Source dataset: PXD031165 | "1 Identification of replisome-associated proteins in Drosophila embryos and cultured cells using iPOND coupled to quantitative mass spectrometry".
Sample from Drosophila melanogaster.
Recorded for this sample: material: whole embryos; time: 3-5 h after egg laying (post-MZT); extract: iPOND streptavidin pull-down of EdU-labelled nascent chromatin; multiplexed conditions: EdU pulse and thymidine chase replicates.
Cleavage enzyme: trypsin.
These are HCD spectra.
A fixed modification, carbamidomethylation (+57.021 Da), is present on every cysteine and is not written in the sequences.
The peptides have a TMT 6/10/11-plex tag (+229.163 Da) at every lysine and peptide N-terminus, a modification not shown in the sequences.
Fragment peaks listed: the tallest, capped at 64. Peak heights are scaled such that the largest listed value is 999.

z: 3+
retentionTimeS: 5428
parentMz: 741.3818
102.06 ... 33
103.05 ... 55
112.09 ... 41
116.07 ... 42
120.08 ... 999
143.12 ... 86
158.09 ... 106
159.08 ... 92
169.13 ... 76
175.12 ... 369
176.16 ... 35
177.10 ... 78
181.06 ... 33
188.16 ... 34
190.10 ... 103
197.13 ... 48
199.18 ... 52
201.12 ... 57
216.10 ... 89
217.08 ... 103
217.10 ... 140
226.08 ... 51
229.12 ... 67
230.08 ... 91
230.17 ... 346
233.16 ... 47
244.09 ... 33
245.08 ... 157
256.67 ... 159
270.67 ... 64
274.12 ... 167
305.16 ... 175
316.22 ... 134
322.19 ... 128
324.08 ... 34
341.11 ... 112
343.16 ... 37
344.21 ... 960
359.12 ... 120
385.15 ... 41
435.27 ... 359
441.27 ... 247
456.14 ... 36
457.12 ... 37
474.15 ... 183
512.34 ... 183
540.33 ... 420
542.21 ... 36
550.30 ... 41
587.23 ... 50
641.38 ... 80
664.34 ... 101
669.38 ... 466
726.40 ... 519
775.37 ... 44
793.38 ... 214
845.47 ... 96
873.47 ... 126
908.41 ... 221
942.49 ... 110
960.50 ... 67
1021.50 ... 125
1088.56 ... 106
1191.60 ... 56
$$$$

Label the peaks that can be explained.
immonium F at 120.08; b1 at 344.21; b5 at 726.40; b4 at 669.38; b3 at 540.33; y1 at 175.12; y3 at 435.27; cleaved tag at 230.17; b2 at 441.27; y7 at 908.41; y6 at 793.38; int. DEND at 474.15; a3 at 512.34; y2-NH3 at 305.16; int. DE at 245.08; a1 at 316.22; y2 at 322.19; b6 at 873.47; y8 at 1021.50; int. DEN at 359.12; int. DEN-H2O at 341.11; b7-H2O at 942.49; b9 at 1088.56; y1-NH3 at 158.09; int. DE-CO at 217.08; y5 at 664.34; a6 at 845.47; int. SA at 159.08; int. ND at 230.08; int. SAG at 216.10; a4 at 641.38; int. PV-CO at 169.13; int. VE at 229.12; b7 at 960.50; int. VE-CO at 201.12; y10 at 1191.60; int. EN-H2O at 226.08; int. PV at 197.13; y6-H2O at 775.37; immonium R-NH3 at 112.09; y4 at 550.30; int. NDI at 343.16; int. EN at 244.09; immonium E at 102.06

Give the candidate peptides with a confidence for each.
{"NPVEGFSAGLIDENDIFR": "99%"}

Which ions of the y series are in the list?
y1, y2, y3, y4, y5, y6, y7, y8 and y10.

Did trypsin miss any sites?
Missed sites: 0.

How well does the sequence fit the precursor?
Error in ppm: +0.8 (calculated m/z 741.3812).

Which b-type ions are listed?
b1, b2, b3, b4, b5, b6, b7 and b9.